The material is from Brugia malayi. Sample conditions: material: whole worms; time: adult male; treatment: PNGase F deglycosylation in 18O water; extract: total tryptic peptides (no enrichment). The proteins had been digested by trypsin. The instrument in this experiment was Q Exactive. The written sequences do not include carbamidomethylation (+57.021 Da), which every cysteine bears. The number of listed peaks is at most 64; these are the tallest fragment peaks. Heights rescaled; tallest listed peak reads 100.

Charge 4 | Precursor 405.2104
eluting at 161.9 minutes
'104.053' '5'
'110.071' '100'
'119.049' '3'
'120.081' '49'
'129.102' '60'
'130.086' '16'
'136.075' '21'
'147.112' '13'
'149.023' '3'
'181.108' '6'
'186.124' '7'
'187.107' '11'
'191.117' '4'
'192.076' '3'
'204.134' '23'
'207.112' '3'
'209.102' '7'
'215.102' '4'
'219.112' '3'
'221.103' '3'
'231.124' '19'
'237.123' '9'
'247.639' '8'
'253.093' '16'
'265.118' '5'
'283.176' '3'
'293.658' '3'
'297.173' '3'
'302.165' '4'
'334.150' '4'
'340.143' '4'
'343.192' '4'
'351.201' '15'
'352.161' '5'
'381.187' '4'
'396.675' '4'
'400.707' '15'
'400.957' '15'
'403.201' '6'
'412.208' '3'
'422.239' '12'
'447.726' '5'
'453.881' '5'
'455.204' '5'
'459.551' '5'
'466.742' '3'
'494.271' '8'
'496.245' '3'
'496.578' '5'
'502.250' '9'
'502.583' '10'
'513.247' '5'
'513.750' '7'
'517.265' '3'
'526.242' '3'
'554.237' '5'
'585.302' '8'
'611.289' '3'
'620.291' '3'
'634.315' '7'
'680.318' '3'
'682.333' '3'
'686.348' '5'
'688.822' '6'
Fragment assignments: 147.112: y1, 204.134: y2, 351.201: y3, 422.239: y4, 585.302: y5, 686.348: y6, 412.208: y7 2+, 447.726: y8 2+, 513.247: y9 2+, 620.291: y11 2+, 688.822: y12 2+, 459.551: y12 3+, 502.250: y13 3+, 494.271: b4, 247.639: b4 2+, 297.173: b5 2+, 466.742: b8 2+, 517.265: b9 2+, 634.315: b11 2+, 129.102: y1-H2O, 130.086: y1-NH3, 186.124: y2-H2O, 187.107: y2-NH3, 403.201: y7-H2O 2+, 611.289: y11-H2O 2+, 400.707: precursor-H2O 4+, 400.957: precursor-NH3 4+, 181.108: int AH-CO, 191.117: int AF-CO, 209.102: int AH, 215.102: int DV, 219.112: int AF, 237.123: int TY-CO, 253.093: int HD, 265.118: int TY, 340.143: int MAH, 352.161: int HDV, 381.187: int KHD, 104.053: imm M, 110.071: imm H, 120.081: imm F, 136.075: imm Y, 502.583: y13 3+ isotope
Best hit: IKHDVMAHTYAFGK
ID confidence: confident, 99%
Modified residues: none
Theoretical neutral mass: 1616.8133 Da
Precursor mass error: -0.5 ppm
Bonds covered: 13 of 13
Organism: Brugia malayi
Residues whose order the peaks leave open: none